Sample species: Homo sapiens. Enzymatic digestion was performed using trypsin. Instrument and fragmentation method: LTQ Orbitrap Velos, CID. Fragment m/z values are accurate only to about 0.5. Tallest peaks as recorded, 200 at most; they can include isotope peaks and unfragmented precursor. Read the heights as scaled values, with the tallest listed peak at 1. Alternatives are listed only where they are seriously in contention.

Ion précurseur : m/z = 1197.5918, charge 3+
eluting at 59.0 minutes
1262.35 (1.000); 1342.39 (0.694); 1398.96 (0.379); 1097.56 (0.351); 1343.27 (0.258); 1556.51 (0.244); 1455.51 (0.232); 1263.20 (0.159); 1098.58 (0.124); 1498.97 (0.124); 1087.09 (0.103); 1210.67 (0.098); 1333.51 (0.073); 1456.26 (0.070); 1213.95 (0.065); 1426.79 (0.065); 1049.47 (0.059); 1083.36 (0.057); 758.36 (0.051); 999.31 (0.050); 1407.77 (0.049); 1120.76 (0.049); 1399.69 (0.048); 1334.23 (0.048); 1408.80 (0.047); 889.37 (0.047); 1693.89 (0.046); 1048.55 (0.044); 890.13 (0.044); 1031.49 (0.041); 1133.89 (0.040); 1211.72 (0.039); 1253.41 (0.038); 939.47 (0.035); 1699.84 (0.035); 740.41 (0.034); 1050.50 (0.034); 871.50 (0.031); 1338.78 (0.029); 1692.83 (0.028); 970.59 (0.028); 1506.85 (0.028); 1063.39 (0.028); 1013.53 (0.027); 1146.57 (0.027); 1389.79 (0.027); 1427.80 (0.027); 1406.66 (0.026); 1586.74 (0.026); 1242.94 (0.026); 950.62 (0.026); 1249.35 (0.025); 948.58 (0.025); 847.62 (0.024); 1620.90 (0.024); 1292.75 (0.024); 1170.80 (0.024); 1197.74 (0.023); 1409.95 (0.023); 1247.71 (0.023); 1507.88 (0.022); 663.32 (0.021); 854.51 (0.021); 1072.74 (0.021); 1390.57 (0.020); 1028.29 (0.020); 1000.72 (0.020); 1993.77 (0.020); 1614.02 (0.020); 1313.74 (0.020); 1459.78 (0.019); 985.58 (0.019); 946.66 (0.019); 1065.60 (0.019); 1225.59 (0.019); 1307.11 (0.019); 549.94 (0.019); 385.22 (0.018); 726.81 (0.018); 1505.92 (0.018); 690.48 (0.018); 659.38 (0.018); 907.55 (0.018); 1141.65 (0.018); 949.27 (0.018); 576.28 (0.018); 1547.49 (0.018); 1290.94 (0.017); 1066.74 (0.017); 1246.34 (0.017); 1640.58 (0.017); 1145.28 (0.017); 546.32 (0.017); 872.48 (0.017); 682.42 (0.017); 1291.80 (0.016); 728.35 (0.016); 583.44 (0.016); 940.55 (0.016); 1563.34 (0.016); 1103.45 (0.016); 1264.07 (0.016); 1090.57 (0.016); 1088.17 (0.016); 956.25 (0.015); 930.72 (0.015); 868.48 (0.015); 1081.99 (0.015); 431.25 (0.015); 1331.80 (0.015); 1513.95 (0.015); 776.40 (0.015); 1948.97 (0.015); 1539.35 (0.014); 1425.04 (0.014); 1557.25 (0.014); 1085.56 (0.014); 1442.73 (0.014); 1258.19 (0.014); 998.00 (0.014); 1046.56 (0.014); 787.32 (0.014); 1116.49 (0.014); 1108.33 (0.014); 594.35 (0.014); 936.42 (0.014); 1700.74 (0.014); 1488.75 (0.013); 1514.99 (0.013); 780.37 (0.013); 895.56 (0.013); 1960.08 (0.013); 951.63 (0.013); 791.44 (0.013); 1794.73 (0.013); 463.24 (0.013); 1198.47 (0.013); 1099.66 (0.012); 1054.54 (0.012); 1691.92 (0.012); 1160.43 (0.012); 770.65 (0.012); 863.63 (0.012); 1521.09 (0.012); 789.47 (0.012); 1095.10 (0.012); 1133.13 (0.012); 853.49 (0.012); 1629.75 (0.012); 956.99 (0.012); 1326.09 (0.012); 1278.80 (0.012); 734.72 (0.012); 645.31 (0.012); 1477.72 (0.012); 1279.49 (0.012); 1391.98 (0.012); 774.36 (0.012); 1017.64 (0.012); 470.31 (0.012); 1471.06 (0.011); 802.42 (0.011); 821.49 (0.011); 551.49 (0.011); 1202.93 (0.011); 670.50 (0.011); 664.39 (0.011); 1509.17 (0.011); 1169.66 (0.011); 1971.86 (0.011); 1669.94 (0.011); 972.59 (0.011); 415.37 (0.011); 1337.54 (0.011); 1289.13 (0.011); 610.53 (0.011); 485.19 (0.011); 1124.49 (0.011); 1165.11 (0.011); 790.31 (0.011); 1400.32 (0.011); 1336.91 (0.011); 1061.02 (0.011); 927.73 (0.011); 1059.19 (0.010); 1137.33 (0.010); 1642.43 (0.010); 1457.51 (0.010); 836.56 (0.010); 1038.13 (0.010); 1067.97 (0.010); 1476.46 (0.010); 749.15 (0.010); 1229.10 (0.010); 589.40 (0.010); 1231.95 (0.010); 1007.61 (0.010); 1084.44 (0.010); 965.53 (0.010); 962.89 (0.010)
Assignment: ETTFN(deam)SLLC(cam)PSGGEVSEELSLKLPPNVVEESAR at M+1, probable
Modifications: deamidation on N5 and carbamidomethylation on C9 | Theoretical neutral mass: 3588.7505 Da | Explained intensity: 49% | Neutral mass: 3589.754 Da (M+1 peak) | Order not shown by the fragments: E1-T3, S11-E14, S16-L21, P24-R33
Annotated peaks:
m/z 663.32: b6-H2O+
m/z 664.39: b6-H2O+ 13C
m/z 999.31: y18++
m/z 1048.55: y19++
m/z 1049.47: b9-H2O+
m/z 1087.09: y30+++
m/z 1097.56: y10+
m/z 1098.58: y10+ 13C
m/z 1146.57: b10-H2O+
m/z 1210.67: y11+
m/z 1211.72: y11+ 13C
m/z 1213.95: y23++
m/z 1262.35: y24++
m/z 1338.78: y12+
m/z 1342.39: y25++
m/z 1398.96: y26++
m/z 1455.51: y27++
m/z 1498.97: y28++
m/z 1556.51: y29++